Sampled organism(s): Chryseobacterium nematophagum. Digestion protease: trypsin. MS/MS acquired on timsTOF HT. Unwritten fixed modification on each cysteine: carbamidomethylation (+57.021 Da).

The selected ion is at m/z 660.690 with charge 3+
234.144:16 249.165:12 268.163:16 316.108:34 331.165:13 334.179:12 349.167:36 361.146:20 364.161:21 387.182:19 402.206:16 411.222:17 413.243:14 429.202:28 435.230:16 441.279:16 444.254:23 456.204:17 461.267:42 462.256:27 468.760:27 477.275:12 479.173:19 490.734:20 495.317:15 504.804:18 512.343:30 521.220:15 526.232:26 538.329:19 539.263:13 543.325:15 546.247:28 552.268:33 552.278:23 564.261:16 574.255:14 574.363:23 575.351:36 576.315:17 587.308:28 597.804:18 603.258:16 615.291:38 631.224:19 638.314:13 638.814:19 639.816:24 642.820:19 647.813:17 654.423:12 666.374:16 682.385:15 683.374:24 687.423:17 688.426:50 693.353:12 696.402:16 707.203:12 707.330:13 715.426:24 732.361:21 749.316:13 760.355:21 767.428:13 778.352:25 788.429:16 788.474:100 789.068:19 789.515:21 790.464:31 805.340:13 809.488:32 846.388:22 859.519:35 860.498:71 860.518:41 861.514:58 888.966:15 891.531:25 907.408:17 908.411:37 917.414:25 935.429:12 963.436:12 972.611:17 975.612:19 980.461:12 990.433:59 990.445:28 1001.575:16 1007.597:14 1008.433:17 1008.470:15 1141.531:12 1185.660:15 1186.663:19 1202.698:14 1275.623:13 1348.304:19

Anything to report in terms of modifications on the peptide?
Negative.

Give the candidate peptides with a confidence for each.
SVEADLYETLATLLLNSK
Match probability: 0.99
Close rivals: nothing close

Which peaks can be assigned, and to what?
- 234.144: y2
- 461.267: y4
- 574.363: y5
- 687.423: y6
- 788.474: y7
- 859.519: y8
- 972.611: y9
- 1202.698: y11
- 683.374: y12²⁺
- 387.182: b4
- 615.291: b6
- 778.352: b7
- 907.408: b8
- 1008.470: b9
- 331.165: y3-NH3
- 1185.660: y11-NH3
- 788.429: y14-H2O²⁺
- 888.966: y16-NH3²⁺
- 760.355: b7-H2O
- 990.445: b9-H2O
- 1275.623: b12-H2O
- 521.220: int. DLYE
- 1186.663: y11-NH3 13C